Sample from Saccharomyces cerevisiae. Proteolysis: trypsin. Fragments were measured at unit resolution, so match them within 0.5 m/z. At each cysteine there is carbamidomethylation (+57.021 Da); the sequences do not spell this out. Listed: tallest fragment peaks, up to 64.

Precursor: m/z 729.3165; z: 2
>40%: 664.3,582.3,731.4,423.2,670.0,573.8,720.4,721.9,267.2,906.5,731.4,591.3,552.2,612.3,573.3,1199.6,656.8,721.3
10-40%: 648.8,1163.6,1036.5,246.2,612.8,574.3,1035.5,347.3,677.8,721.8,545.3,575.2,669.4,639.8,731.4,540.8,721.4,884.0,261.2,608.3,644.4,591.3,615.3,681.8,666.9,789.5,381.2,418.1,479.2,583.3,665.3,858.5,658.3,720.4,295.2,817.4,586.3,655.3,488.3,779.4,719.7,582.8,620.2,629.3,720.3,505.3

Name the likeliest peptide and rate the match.
MYQEWEDETVK - 0.99

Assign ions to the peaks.
246.2 (y2), 347.3 (y3), 591.3 (y5), 720.4 (y6), 906.5 (y7), 1035.5 (y8), 1163.6 (y9), 582.3 (y9++), 295.2 (b2), 423.2 (b3), 552.2 (b4), 267.2 (a2)